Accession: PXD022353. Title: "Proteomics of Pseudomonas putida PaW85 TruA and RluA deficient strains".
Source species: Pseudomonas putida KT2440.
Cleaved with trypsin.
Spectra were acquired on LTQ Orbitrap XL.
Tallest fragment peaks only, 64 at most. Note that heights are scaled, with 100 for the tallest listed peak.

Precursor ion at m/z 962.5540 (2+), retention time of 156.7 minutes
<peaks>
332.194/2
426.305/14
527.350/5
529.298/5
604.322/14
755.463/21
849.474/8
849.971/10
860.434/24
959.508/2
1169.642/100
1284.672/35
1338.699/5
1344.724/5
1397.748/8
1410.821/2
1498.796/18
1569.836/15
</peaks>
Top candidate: ILKATIDPLVGAQPFQGR (confidence 0.50); else IIKATIDPLVGAQPFQGR (confidence 0.50)
I/L variants: identical fragment masses.
Neutral mass: 1923.093 Da
Peak assignments under the best match:
<peaks>
332.194/2 <?>
426.305/14 <b4>
527.350/5 <b5>
529.298/5 <?>
604.322/14 <y5>
755.463/21 <b7>
849.474/8 <y16++>
849.971/10 <y16++ iso1>
860.434/24 <y8>
959.508/2 <y9>
1169.642/100 <y11>
1284.672/35 <y12>
1338.699/5 <?>
1344.724/5 <?>
1397.748/8 <y13>
1410.821/2 <?>
1498.796/18 <y14>
1569.836/15 <y15>
</peaks>